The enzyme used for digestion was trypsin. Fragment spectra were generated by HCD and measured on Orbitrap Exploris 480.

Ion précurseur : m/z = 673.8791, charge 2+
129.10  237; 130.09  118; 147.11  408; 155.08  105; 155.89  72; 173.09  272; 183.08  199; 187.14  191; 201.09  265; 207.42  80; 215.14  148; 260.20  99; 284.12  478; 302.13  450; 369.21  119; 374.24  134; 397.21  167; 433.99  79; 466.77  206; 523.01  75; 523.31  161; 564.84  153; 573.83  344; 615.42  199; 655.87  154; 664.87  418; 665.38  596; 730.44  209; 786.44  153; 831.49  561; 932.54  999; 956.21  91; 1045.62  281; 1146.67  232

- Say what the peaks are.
  y1: 147.11
y2: 260.20
y3: 374.24
y5: 615.42
y6: 730.44
y7: 831.49
y8: 932.54
y8^2+: 466.77
y9: 1045.62
y9^2+: 523.31
y10: 1146.67
y10^2+: 573.83
b2: 201.09
b3: 302.13
y1-18: 129.10
y1-17: 130.09
y10-18^2+: 564.84
b2-18: 183.08
b3-18: 284.12
b4-18: 397.21
a2: 173.09
parent-18^2+: 664.87
internal-TL-28: 187.14
internal-TL: 215.14
parent-18^2+ isotope: 665.38

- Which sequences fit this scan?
  EATLTTDKLNIK
Certainty: high

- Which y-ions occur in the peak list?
  y1, y2, y3, y5, y6, y7, y8, y9 and y10.

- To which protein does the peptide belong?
  FAD/NAD(P)-binding oxidoreductase (CPZ25_014625, A0A4P9CA88), residues 289 to 300.

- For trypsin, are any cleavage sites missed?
  1, C-terminal to K8.

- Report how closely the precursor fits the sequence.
  Computed m/z 673.8799, giving -1.2 ppm error.